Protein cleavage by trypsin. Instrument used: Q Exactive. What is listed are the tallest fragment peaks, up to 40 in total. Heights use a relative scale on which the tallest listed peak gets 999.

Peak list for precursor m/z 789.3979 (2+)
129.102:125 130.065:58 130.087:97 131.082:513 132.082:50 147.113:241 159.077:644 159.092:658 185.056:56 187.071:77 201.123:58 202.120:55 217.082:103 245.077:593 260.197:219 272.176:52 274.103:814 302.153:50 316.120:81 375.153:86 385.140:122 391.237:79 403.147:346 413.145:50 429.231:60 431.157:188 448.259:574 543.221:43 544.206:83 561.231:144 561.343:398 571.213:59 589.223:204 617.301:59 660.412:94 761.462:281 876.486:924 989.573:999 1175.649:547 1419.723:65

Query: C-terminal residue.
It is lysine (K).

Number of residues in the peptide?
The peptide has 14 residues.

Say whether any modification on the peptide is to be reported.
Nope.

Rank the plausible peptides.
SADEWLDTVLGMLK (0.99)

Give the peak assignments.
147.113 [y1 +K] | 260.197 [y2 +L] | 391.237 [y3 +M] | 448.259 [y4 +G] | 561.343 [y5 +L] | 660.412 [y6 +V] | 761.462 [y7 +T] | 876.486 [y8 +D] | 989.573 [y9 +L] | 1175.649 [y10 +W] | 1419.723 [y12 +DE] | 159.077 [b2 +SA] | 274.103 [b3 +D] | 403.147 [b4 +E] | 589.223 [b5 +W] | 129.102 [y1-H2O] | 130.087 [y1-NH3] | 385.140 [b4-H2O] | 571.213 [b5-H2O] | 131.082 [a2] | 375.153 [a4] | 561.231 [a5] | 187.071 [int AD] | 201.123 [int TV] | 217.082 [int DT] | 245.077 [int DE] | 302.153 [int LGM] | 413.145 [int DEW-H2O] | 429.231 [int LDTV] | 431.157 [int DEW] | 159.092 [immonium W]

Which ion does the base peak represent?
For m/z 989.573, the assignment is y9: the last 9 residues (LDTVLGMLK), charge 1+.

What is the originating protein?
Transcription-repair-coupling factor (mfd, P37474), residues 1151 to 1164.

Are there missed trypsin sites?
Zero missed sites.

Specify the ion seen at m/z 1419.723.
The signal at m/z 1419.723 is annotated y12: the last 12 residues (DEWLDTVLGMLK), charge 1+.